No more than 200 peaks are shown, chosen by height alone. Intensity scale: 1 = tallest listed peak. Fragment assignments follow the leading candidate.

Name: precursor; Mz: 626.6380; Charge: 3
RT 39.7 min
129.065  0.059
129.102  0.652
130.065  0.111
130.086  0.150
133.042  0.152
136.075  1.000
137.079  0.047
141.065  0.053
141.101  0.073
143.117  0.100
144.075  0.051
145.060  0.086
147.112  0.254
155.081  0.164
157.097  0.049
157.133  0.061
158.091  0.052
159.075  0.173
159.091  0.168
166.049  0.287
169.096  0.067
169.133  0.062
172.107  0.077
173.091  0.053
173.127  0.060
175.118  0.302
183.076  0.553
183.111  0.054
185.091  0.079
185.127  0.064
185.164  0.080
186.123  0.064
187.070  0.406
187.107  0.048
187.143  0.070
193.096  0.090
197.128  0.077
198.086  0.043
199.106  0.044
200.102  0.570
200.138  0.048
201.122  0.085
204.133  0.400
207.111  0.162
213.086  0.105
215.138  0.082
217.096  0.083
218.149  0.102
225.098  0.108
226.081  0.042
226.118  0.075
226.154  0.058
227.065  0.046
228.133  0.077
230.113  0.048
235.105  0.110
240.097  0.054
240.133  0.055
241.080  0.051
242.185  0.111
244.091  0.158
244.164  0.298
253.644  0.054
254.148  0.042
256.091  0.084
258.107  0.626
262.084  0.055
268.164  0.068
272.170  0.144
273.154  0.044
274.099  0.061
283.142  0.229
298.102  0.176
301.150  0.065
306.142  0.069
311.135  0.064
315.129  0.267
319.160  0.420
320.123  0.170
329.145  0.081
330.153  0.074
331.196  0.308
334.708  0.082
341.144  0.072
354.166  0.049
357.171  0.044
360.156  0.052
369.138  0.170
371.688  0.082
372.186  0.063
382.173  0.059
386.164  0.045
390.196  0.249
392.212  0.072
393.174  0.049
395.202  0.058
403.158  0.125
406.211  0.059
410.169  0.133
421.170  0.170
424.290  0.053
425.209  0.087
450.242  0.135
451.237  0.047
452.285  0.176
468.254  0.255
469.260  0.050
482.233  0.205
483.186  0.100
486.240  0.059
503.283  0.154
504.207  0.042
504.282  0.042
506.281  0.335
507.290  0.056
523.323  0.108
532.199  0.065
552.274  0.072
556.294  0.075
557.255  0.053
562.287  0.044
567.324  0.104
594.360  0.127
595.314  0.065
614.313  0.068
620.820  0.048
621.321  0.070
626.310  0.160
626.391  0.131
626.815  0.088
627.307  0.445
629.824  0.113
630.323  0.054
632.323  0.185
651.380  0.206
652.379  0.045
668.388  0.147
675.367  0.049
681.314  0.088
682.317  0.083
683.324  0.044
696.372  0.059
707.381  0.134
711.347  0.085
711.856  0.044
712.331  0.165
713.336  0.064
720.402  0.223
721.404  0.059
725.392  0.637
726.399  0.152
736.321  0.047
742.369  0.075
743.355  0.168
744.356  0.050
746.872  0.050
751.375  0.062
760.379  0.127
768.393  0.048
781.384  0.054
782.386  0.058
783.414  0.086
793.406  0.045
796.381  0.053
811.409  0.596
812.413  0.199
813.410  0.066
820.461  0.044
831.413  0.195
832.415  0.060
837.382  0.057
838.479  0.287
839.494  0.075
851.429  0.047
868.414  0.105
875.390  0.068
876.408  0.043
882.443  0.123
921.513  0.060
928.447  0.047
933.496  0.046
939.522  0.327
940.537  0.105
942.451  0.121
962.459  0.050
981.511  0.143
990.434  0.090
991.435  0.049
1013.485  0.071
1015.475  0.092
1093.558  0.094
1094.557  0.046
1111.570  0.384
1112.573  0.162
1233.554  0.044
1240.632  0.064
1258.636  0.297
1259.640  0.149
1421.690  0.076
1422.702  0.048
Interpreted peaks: 136.075 immonium Y, 129.102 y1-H2O, 725.392 y7, 258.107 int. DAA, 200.102 b2, 183.076 b2-NH3, 1111.570 y10, 939.522 y9, 331.196 y3, 244.164 y2, 1258.636 y11, 838.479 y8, 315.129 b3, 468.254 y4, 147.112 y1, 298.102 b3-NH3, 421.170 int. FD[Carbamidomethyl]T, 369.138 b4-NH3, 1112.573 y10 iso1, 726.399 y7 iso1, 130.086 y1-NH3, 1259.640 y11 iso1, 450.242 y4-H2O, 707.381 y7-H2O, 403.158 int. FD[Carbamidomethyl]T-H2O, 629.824 y11 2+, 567.324 y5, 483.186 int. YFD[Carbamidomethyl], 1093.558 y10-H2O, 425.209 int. TVHS, 711.347 y12 2+, 172.107 a2, 1421.690 y12, 556.294 y10 2+, 226.118 y4-NH3 2+, 621.321 y11-H2O 2+ iso1, 306.142 int. AAY, 1240.632 y11-H2O, 921.513 y9-H2O, 382.173 int. AYF, 226.154 y2-H2O, 782.386 y14 2+, 395.202 int. GTVH, 630.323 y11 2+ iso1, 746.872 y13 2+, 469.260 y4 iso1, 157.097 y3-H2O 2+, 1422.702 y12 iso1, 620.820 y11-H2O 2+, 137.079 immonium Y iso1, 1094.557 y10-H2O iso1, 386.164 b4, 820.461 y8-H2O
Likeliest peptide: AQDAAYFD[Carbamidomethyl]TLGTVHSPK
Confidence: 90%
Formula: C83H124N22O28; Error: -1.8 ppm; Cleavages seen: 14 of 16; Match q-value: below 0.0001; Measured neutral mass: 1876.892 Da; Order taken from the database: A1-Q2, G11-T12

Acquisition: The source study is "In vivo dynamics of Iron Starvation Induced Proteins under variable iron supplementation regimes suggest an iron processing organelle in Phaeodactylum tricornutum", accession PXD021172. The sample analysed here came from Phaeodactylum tricornutum. Experimental condition: material: cells. The digestion used trypsin. Acquisition instrument: Q Exactive Plus.